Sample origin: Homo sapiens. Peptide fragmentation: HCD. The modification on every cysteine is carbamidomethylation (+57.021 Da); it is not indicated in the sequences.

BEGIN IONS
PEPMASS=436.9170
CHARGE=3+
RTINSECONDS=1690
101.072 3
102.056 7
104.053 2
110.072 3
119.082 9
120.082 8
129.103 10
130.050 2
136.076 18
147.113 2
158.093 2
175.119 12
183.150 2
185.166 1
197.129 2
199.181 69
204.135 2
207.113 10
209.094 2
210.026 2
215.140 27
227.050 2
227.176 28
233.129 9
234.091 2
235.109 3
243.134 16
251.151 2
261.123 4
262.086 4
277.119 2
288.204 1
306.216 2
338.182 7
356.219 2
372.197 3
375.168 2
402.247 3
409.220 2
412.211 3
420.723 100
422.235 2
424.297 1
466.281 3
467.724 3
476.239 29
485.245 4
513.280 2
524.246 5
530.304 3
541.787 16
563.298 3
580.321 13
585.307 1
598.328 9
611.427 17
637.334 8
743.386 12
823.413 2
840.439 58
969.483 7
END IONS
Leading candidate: LLLEPYNKYR - confident
PTMs: none | Chemical formula: C62H97N15O16 | Monoisotopic mass: 1307.7238 Da | Source protein: Myosin-9 (MYH9, P35579) | Position in protein: 292-301 | Precursor neutral mass: 1307.729 Da
Assigned peaks: {"420.723": "y6++", "199.181": "a2", "840.439": "y6", "476.239": "y7-H2O++", "227.176": "b2", "215.140": "internal LE-CO", "136.076": "imm. Y", "541.787": "y8++", "243.134": "internal LE", "580.321": "y4", "175.119": "y1", "743.386": "y5", "598.328": "y9++", "233.129": "internal PY-CO", "338.182": "y2", "102.056": "imm. E", "969.483": "y7", "485.245": "y7++", "261.123": "internal PY", "412.211": "y6-NH3++", "466.281": "y3", "372.197": "y5++", "563.298": "y4-NH3", "823.413": "y6-NH3", "375.168": "internal PYN", "158.093": "y1-NH3", "356.219": "internal LLE"}